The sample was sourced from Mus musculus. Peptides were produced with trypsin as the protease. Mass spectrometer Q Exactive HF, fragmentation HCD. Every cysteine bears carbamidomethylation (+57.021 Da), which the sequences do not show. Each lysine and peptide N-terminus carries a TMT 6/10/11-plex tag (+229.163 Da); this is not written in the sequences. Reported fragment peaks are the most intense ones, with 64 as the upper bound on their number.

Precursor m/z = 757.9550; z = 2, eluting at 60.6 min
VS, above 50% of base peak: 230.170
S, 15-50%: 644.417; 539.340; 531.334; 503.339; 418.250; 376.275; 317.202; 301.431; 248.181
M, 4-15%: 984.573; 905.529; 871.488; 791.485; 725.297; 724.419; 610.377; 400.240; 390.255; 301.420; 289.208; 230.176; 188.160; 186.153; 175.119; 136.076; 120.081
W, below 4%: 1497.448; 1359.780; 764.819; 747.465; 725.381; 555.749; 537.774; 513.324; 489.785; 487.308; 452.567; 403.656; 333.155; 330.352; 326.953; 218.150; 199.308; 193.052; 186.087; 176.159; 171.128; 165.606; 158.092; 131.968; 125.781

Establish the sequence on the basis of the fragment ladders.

A precursor at m/z 757.9550 with charge 2+ means a neutral mass of 1513.895 Da.

y series | from C-terminus | start H2O + H+ (19.018):
y1 376.275: +357.257 = K(+229.16)
y2 539.340: +163.065 = Y
y3 610.377: +71.037 = A
y4 724.419: +114.042 = N
y5 871.488: +147.069 = F
y6 984.573: +113.085 = L/I
MH+ minus the last y ion: 530.33 = a gap that this step does not resolve

The b ladder begins at 1.007 (a proton) and is read from the N-terminus:
b1 317.202: +316.195 = S with the terminal +229.16
b2 418.250: +101.048 = T
b3 531.334: +113.084 = L/I
b4 644.417: +113.083 = L/I
b5 791.485: +147.068 = F
b6 905.529: +114.044 = N
MH+ - H2O - last b ion: 591.36 = a gap that this step does not resolve

The peptide matched here is STILFNAYK; its mass is calculated as 1513.891 Da. Caveat: nothing in these steps tells L from I.

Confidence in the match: 0.99
Peaks accounted for: y1 +K at 376.275 | y2 +Y at 539.340 | y3 +A at 610.377 | y4 +N at 724.419 | y5 +F at 871.488 | y6 +L at 984.573 | b1 +S at 317.202 | b2 +T at 418.250 | b3 +I at 531.334 | b4 +L at 644.417 | b5 +F at 791.485 | b6 +N at 905.529 | b2-18 at 400.240 | b3-18 at 513.324 | a1 at 289.208 | a2 at 390.255 | a3 at 503.339 | internal-NA-28 at 158.092 | internal-NA at 186.087 | internal-FNA at 333.155 | Imm-F at 120.081 | Imm-Y at 136.076 | cleaved tag at 230.170